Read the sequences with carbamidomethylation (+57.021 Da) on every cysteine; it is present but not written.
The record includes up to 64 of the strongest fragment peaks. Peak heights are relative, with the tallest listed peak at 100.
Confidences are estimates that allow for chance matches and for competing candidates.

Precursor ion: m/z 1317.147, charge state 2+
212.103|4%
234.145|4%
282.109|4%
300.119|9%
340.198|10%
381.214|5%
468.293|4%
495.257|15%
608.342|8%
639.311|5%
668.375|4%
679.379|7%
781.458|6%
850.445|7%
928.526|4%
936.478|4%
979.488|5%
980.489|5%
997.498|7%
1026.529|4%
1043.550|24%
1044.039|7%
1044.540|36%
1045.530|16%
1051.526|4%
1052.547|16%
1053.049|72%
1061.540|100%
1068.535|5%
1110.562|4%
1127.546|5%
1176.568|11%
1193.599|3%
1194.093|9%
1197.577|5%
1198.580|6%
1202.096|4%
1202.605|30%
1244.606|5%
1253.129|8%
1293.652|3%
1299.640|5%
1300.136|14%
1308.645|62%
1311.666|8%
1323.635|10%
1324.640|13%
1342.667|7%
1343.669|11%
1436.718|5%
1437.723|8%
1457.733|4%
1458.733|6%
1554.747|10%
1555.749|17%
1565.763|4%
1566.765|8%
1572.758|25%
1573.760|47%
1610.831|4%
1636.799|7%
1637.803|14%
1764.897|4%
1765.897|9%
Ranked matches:
1. ETPSDPNKKAEIFN[+0.9840]PNGNALNFSK - 0.99
Monoisotopic mass: 2632.2769 Da | Matched intensity: 63% | Bonds covered: 15 of 23 | Measured neutral mass: 2632.279 Da
Assignments:
234.145,y2
381.214,y3
495.257,y4
608.342,y5
679.379,y6
850.445,y8
1061.540,y10
1176.568,y11
1323.635,y12
1436.718,y13
1565.763,y14
1636.799,y15
1764.897,y16
1052.547,y19++
1202.096,y22++
997.498,b9
1068.535,b10
1197.577,b11
1457.733,b13
1572.758,b14
1044.039,y19-NH3++
1193.599,y22-NH3++
979.488,b9-H2O
1554.747,b14-H2O
1308.645,prec-NH3++
212.103,PN internal
282.109,PSD-H2O internal
300.119,PSD internal
340.198,PNK internal
468.293,PNKK internal
639.311,PSDPNK internal
668.375,PNKKAE internal
980.489,b9-H2O iso1
1194.093,y22-NH3++ iso1
1198.580,b11 iso1
1324.640,y12 iso1
1437.723,y13 iso1
1555.749,b14-H2O iso1
1573.760,b14 iso1
1637.803,y15 iso1

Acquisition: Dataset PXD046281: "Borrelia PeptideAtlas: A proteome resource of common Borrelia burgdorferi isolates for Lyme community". Species of origin: Borreliella burgdorferi.